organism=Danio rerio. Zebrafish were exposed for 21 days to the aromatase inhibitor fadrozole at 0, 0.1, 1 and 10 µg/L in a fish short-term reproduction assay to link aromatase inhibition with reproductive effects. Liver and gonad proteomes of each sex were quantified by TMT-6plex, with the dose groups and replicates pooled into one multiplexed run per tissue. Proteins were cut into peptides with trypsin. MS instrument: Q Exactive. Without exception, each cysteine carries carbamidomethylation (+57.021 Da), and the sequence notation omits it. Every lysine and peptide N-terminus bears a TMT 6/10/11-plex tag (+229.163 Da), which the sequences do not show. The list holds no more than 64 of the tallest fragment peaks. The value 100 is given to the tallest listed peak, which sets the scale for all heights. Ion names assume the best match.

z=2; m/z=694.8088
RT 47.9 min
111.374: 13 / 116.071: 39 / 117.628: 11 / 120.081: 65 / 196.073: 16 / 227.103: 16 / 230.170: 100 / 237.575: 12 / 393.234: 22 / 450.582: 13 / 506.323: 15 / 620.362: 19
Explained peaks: 116.071 -> y1, 393.234 -> b1, 506.323 -> b2, 620.362 -> b4, 227.103 -> y2-H2O, 120.081 -> immonium F, 230.170 -> whole tag
First choice: YIGGCCGFEP (confidence 0.85); anything else (confidence 0.15)
PTMs: only the fixed ones | Elemental formula: C58[13C]4H90N13[15N]O18S2 | Theoretical neutral mass: 1387.6103 Da | Precursor mass error: -5.3 ppm | Matched intensity: 81% | Bond coverage: 4 of 9 | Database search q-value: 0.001 | Protein match: Betaine--homocysteine S-methyltransferase 1 (bhmt, Q32LQ4) | Location: 290-299 | Neutral mass: 1387.603 Da | Stretches of unproven order: C5-E9